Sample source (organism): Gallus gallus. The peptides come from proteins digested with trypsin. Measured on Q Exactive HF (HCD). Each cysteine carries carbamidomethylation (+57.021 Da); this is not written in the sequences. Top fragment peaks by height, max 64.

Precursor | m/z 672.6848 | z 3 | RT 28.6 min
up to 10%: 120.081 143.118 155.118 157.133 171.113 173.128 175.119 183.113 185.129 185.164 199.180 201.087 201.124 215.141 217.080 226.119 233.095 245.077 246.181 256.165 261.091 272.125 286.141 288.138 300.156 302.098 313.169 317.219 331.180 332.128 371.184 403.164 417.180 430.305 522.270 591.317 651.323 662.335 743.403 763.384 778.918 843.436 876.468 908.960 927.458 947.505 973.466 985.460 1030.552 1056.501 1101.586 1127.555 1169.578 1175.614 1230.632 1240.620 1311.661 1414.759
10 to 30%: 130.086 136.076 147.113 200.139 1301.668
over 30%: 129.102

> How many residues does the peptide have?
Length: 19 residues.

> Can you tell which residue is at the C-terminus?
The residue is lysine (K).

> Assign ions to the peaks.
y1 147.113
y2 246.181
y3 317.219
y4 430.305
y9 1030.552
y10 1101.586
y11 1230.632
y12 1301.668
y13 1414.759
y14²⁺ 743.403
y15²⁺ 778.918
y16²⁺ 843.436
y17²⁺ 908.960
b2 200.139
b3 331.180
y1-H2O 129.102
y1-NH3 130.086
b2-NH3 183.113
b3-H2O 313.169
int. AAI 256.165
int. EAA 272.125
int. GEL 300.156
int. MEA 332.128
int. MEAA 403.164

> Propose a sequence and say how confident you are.
AKMEAAIAEAEERGELAVK
Match probability: 0.99

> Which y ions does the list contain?
y1, y2, y3, y4, y9, y10, y11, y12, y13, y14, y15, y16 and y17.